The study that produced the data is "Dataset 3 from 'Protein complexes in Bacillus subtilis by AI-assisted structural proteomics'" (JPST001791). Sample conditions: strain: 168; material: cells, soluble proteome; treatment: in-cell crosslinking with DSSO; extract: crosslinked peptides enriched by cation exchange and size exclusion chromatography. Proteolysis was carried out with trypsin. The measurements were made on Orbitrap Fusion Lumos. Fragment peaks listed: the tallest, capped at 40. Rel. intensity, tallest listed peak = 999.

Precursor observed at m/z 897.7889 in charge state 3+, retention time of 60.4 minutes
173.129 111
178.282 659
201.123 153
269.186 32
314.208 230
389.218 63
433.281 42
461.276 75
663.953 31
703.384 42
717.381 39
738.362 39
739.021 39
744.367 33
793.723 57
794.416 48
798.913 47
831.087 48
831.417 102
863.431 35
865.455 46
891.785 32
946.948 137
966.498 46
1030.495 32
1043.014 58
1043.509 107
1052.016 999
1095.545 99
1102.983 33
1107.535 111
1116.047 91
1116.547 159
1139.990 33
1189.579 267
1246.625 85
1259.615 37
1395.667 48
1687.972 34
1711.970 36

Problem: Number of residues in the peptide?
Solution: 23 residues long.

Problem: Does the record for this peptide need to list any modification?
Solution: The answer is no.

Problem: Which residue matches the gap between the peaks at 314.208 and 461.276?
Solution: The residue matching the gap of 147.068 is phenylalanine (F), residue mass 147.068.

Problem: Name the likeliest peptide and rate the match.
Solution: SLLFQPLPERDHYETAQGLSFSR
Conf.: 99%

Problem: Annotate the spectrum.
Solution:
a2+ 173.129
b2+ 201.123
b3+ 314.208
int. LFQ 389.218
a4+ 433.281
b4+ 461.276
b12++ 717.381
y7+ 794.416
b13++ 798.913
y21+++ 831.087
y21+++ M+1 831.417
b14++ 863.431
y8+ 865.455
p-H2O+++ 891.785
y16++ 946.948
y9+ 966.498
y18-H2O++ 1043.014
y18-NH3++ 1043.509
y18++ 1052.016
y10+ 1095.545
y19-NH3++ 1107.535
y19++ 1116.047
y19++ M+1 1116.547
y20++ 1189.579
y12+ 1395.667